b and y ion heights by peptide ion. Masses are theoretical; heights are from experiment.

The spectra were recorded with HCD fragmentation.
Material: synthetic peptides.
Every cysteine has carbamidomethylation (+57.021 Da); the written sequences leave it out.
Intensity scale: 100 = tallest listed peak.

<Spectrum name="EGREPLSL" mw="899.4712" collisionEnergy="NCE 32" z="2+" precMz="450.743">
<msms>
<pt mz="132.102" h="79" ann="y1"/>
<pt mz="187.071" h="2" ann="b2"/>
<pt mz="219.134" h="100" ann="y2"/>
<pt mz="236.611" h="2" ann="b4^2+"/>
<pt mz="285.138" h="15" ann="b5^2+"/>
<pt mz="341.680" h="3" ann="b6^2+"/>
<pt mz="343.172" h="13" ann="b3"/>
<pt mz="385.196" h="4" ann="b7^2+"/>
<pt mz="472.215" h="31" ann="b4"/>
<pt mz="569.268" h="24" ann="b5"/>
<pt mz="682.352" h="93" ann="b6"/>
<pt mz="769.384" h="38" ann="b7"/>
<pt mz="771.436" h="3" ann="y7"/>
</msms>
</Spectrum>

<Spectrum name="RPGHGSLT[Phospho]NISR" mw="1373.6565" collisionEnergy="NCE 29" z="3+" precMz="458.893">
<msms>
<pt mz="175.119" h="32" ann="y1"/>
<pt mz="224.624" h="77" ann="b4^2+"/>
<pt mz="253.135" h="57" ann="b5^2+"/>
<pt mz="254.161" h="16" ann="b2"/>
<pt mz="262.151" h="43" ann="y2"/>
<pt mz="296.651" h="100" ann="b6^2+"/>
<pt mz="311.183" h="28" ann="b3"/>
<pt mz="353.193" h="26" ann="b7^2+"/>
<pt mz="375.235" h="38" ann="y3"/>
<pt mz="448.242" h="47" ann="b4"/>
<pt mz="489.278" h="77" ann="y4"/>
<pt mz="505.263" h="14" ann="b5"/>
<pt mz="592.295" h="76" ann="b6"/>
<pt mz="705.379" h="14" ann="b7"/>
</msms>
</Spectrum>

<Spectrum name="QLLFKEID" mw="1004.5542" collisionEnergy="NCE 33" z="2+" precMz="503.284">
<msms>
<pt mz="134.045" h="80" ann="y1"/>
<pt mz="242.150" h="27" ann="b2"/>
<pt mz="247.129" h="32" ann="y2"/>
<pt mz="355.234" h="23" ann="b3"/>
<pt mz="376.171" h="8" ann="y3"/>
<pt mz="504.266" h="100" ann="y4"/>
<pt mz="651.335" h="95" ann="y5"/>
<pt mz="759.440" h="6" ann="b6"/>
<pt mz="764.419" h="56" ann="y6"/>
<pt mz="877.503" h="6" ann="y7"/>
</msms>
</Spectrum>

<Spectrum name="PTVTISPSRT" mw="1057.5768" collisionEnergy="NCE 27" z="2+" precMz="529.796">
<msms>
<pt mz="120.066" h="4" ann="y1"/>
<pt mz="199.108" h="57" ann="b2"/>
<pt mz="298.176" h="23" ann="b3"/>
<pt mz="363.199" h="2" ann="y3"/>
<pt mz="381.211" h="24" ann="y7^2+"/>
<pt mz="399.224" h="28" ann="b4"/>
<pt mz="430.745" h="2" ann="y8^2+"/>
<pt mz="460.251" h="34" ann="y4"/>
<pt mz="470.267" h="6" ann="b9^2+"/>
<pt mz="481.269" h="2" ann="y9^2+"/>
<pt mz="512.308" h="12" ann="b5"/>
<pt mz="547.283" h="100" ann="y5"/>
<pt mz="599.340" h="5" ann="b6"/>
<pt mz="660.367" h="51" ann="y6"/>
<pt mz="761.415" h="100" ann="y7"/>
<pt mz="860.484" h="68" ann="y8"/>
<pt mz="939.526" h="2" ann="b9"/>
<pt mz="961.531" h="31" ann="y9"/>
</msms>
</Spectrum>

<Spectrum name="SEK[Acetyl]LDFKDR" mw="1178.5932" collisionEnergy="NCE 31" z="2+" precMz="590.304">
<msms>
<pt mz="175.119" h="26" ann="y1"/>
<pt mz="217.082" h="19" ann="b2"/>
<pt mz="290.146" h="11" ann="y2"/>
<pt mz="340.672" h="1" ann="y5^2+"/>
<pt mz="387.187" h="66" ann="b3"/>
<pt mz="397.214" h="3" ann="y6^2+"/>
<pt mz="418.241" h="13" ann="y3"/>
<pt mz="482.267" h="90" ann="y7^2+"/>
<pt mz="500.271" h="5" ann="b4"/>
<pt mz="546.788" h="14" ann="y8^2+"/>
<pt mz="565.309" h="49" ann="y4"/>
<pt mz="615.298" h="4" ann="b5"/>
<pt mz="680.336" h="97" ann="y5"/>
<pt mz="793.420" h="100" ann="y6"/>
<pt mz="963.526" h="54" ann="y7"/>
<pt mz="1005.489" h="7" ann="b8"/>
</msms>
</Spectrum>

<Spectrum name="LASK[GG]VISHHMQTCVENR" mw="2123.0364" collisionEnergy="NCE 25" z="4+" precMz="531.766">
<msms>
<pt mz="185.128" h="17" ann="b2"/>
<pt mz="289.162" h="19" ann="y2"/>
<pt mz="389.679" h="7" ann="y6^2+"/>
<pt mz="418.204" h="62" ann="y3"/>
<pt mz="449.571" h="8" ann="b11^3+"/>
<pt mz="517.273" h="50" ann="y4"/>
<pt mz="587.758" h="8" ann="y9^2+"/>
<pt mz="609.824" h="10" ann="b10^2+"/>
<pt mz="613.367" h="7" ann="b5"/>
<pt mz="647.312" h="100" ann="y15^3+"/>
<pt mz="670.991" h="88" ann="y16^3+"/>
<pt mz="673.854" h="20" ann="b11^2+"/>
<pt mz="699.804" h="34" ann="y11^2+"/>
<pt mz="724.377" h="26" ann="b12^2+"/>
<pt mz="756.346" h="16" ann="y12^2+"/>
<pt mz="778.351" h="12" ann="y6"/>
<pt mz="804.393" h="30" ann="b13^2+"/>
<pt mz="853.927" h="8" ann="b14^2+"/>
</msms>
</Spectrum>

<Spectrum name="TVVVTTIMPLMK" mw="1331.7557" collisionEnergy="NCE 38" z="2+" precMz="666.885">
<msms>
<pt mz="147.113" h="9" ann="y1"/>
<pt mz="201.123" h="100" ann="b2"/>
<pt mz="278.153" h="25" ann="y2"/>
<pt mz="300.192" h="35" ann="b3"/>
<pt mz="391.237" h="6" ann="y3"/>
<pt mz="399.260" h="3" ann="b4"/>
<pt mz="488.290" h="89" ann="y4"/>
<pt mz="619.331" h="23" ann="y5"/>
<pt mz="732.415" h="8" ann="y6"/>
<pt mz="833.462" h="9" ann="y7"/>
<pt mz="934.510" h="19" ann="y8"/>
<pt mz="1033.578" h="8" ann="y9"/>
<pt mz="1132.647" h="5" ann="y10"/>
</msms>
</Spectrum>

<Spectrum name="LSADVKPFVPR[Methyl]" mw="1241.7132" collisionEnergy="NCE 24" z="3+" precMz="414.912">
<msms>
<pt mz="189.135" h="1" ann="y1"/>
<pt mz="201.123" h="11" ann="b2"/>
<pt mz="286.187" h="5" ann="y2"/>
<pt mz="315.192" h="10" ann="y5^2+"/>
<pt mz="379.240" h="8" ann="y6^2+"/>
<pt mz="385.256" h="1" ann="y3"/>
<pt mz="387.187" h="1" ann="b4"/>
<pt mz="428.774" h="10" ann="y7^2+"/>
<pt mz="486.287" h="12" ann="y8^2+"/>
<pt mz="521.806" h="48" ann="y9^2+"/>
<pt mz="532.324" h="3" ann="y4"/>
<pt mz="565.322" h="100" ann="y10^2+"/>
<pt mz="629.377" h="67" ann="y5"/>
<pt mz="757.472" h="6" ann="y6"/>
<pt mz="856.540" h="1" ann="y7"/>
</msms>
</Spectrum>

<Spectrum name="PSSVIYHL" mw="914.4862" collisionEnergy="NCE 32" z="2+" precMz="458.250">
<msms>
<pt mz="132.102" h="31" ann="y1"/>
<pt mz="185.092" h="25" ann="b2"/>
<pt mz="269.161" h="100" ann="y2"/>
<pt mz="272.124" h="12" ann="b3"/>
<pt mz="371.193" h="15" ann="b4"/>
<pt mz="392.703" h="5" ann="b7^2+"/>
<pt mz="432.224" h="46" ann="y3"/>
<pt mz="484.277" h="15" ann="b5"/>
<pt mz="545.308" h="19" ann="y4"/>
<pt mz="644.377" h="8" ann="y5"/>
<pt mz="647.340" h="8" ann="b6"/>
<pt mz="731.409" h="18" ann="y6"/>
<pt mz="818.441" h="46" ann="y7"/>
</msms>
</Spectrum>